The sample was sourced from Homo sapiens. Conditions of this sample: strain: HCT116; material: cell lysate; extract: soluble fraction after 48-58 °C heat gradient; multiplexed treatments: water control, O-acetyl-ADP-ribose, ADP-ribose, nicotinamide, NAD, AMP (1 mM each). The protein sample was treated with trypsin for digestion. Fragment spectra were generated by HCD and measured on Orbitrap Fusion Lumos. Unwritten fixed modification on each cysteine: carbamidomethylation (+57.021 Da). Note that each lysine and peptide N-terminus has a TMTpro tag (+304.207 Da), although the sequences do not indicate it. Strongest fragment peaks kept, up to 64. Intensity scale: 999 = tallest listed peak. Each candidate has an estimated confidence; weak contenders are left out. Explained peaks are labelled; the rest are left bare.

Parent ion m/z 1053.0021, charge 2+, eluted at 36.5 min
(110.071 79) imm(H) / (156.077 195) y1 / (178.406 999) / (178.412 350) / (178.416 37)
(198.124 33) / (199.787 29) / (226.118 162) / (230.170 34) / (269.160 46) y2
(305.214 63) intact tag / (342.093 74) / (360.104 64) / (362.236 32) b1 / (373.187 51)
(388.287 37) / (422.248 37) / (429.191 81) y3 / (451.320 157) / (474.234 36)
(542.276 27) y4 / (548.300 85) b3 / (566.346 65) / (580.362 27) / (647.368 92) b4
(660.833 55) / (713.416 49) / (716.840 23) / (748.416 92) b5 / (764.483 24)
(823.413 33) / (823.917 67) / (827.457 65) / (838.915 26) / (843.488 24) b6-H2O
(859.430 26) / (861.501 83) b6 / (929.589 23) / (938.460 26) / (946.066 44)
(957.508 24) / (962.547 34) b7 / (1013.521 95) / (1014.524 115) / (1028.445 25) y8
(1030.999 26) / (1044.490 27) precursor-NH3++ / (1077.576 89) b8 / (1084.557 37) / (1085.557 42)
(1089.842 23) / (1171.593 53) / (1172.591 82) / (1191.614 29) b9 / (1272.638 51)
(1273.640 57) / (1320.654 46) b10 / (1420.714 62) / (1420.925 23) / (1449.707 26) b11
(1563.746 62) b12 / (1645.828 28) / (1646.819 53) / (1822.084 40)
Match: GADVTLTDNEENICLH, 0.90
Mods: only the fixed ones; Molecular formula: C81[13C]7H142N22[15N]2O33S; Theoretical neutral mass: 2104.0067 Da; Mass error: -8.1 ppm; Matched intensity: 26%; Bond coverage: 14 of 15; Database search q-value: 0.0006; Species: Homo sapiens; Measured neutral mass: 2103.990 Da; Termini: one end was not made by the enzyme; Residues the ladder does not order: A2-D3